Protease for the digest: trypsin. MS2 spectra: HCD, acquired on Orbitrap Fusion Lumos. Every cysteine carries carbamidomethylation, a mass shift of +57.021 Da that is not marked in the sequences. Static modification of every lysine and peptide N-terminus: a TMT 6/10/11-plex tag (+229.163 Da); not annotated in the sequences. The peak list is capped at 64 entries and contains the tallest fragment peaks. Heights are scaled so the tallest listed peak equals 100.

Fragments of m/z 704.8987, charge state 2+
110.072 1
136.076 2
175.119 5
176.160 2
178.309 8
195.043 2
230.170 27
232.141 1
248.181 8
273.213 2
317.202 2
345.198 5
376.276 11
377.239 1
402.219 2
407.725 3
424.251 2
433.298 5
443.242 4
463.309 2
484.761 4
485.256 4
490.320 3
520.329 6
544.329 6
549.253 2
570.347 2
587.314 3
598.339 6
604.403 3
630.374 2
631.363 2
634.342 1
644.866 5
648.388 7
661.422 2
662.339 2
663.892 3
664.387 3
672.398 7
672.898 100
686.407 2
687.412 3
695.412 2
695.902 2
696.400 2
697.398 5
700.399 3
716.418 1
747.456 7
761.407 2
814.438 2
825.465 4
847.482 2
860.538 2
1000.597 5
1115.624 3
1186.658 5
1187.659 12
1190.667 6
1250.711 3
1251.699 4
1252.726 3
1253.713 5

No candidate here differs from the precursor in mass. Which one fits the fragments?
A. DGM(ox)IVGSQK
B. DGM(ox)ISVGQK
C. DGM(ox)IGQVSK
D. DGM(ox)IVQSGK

Option D: DGM(ox)IVQSGK. Matches among the b and y ions: 9 for A, 7 for B, 8 for C and 11 for D.

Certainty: 0.99
Fragment assignments:
230.170: tag ion
317.202: a1
345.198: b1
376.276: y1
402.219: b2
433.298: y2
485.256: b3-CH4SO
520.329: y3
549.253: b3
598.339: b4-CH4SO
630.374: y4-H2O
631.363: y4-NH3
634.342: a4
648.388: y4
662.339: b4
672.898: prec-CH4SO++
747.456: y5
761.407: b5
825.465: b6-CH4SO
860.538: y6
1000.597: y8-CH4SO